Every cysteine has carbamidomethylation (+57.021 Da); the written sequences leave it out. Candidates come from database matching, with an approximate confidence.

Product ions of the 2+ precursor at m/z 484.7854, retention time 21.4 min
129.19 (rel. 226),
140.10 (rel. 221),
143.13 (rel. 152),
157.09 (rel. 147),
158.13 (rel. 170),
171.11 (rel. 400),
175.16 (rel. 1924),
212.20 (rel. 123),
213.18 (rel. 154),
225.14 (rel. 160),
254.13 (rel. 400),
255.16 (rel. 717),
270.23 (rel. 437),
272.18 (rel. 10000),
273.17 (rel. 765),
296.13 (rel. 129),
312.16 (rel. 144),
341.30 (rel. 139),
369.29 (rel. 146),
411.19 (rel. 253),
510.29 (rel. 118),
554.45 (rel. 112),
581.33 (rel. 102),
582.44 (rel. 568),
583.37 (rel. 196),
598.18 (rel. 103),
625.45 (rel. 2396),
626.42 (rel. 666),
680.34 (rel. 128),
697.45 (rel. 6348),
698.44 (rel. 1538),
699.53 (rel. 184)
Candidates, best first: {"VAVVGRDPR": "confident, 99%"}
Mods: none | Cleavages seen: 5 of 8 | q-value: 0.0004 | Protein: Phosphoglucosamine mutase (glmM, A0QSQ1) | Location: 52-60 | Taxon: Mycolicibacterium smegmatis | Stretches of unproven order: V1-A2, V4-R6
Labelled peaks: 171.11: b2; 175.16: y1; 254.13: y2-18; 255.16: y2-17; 270.23: b3; 272.18: y2; 582.44: b6; 697.45: b7; 698.44: b7 iso1

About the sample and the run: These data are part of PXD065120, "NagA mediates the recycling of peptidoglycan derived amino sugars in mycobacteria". Sample from Mycolicibacterium smegmatis. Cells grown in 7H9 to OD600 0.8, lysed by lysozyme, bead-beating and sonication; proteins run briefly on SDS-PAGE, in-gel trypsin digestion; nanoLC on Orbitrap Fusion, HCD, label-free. Experimental condition: material: whole cells; medium: Middlebrook 7H9; time: mid-exponential phase (OD600 0.8); genotype: wild type. Digestion: trypsin. MS/MS acquired on Orbitrap Fusion. Expect fragment mass errors of up to 0.5 m/z.